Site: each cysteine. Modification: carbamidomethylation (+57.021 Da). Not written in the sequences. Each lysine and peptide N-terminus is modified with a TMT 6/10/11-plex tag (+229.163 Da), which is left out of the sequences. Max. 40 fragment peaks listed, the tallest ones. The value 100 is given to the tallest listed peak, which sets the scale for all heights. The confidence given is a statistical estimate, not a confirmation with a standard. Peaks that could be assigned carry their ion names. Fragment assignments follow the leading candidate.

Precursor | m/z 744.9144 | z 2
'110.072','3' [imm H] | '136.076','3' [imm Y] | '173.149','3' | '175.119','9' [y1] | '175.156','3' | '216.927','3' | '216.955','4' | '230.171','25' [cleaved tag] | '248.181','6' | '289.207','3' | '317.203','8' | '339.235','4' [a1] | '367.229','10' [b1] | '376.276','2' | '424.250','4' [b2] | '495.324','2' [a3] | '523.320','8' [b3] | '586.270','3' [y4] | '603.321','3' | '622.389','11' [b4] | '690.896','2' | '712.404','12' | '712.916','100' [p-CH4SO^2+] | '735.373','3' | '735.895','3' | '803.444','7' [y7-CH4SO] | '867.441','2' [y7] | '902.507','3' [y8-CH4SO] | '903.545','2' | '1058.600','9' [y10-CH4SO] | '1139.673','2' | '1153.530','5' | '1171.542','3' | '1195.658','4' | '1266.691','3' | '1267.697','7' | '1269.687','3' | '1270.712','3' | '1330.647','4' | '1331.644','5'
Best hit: HGVVPLATYM[Oxidation]R (firm)
PTMs: oxidation on M10 | Calculated monoisotopic mass: 1487.8122 Da | Precursor error: +1.4 ppm | Explained intensity: 68% | Backbone bonds with an ion: 6 of 10 | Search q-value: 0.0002 | Precursor neutral mass: 1487.814 Da | Residues whose order the peaks leave open: P5-A7, T8-M10

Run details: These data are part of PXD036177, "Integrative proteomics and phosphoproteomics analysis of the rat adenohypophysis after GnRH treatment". Source organism: Rattus norvegicus. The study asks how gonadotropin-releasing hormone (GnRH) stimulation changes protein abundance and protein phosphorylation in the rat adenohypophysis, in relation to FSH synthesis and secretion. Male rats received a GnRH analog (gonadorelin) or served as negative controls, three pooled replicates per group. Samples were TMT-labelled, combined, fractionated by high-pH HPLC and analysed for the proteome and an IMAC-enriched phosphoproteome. Protein digestion was performed with trypsin. Setup: Q Exactive HF, HCD.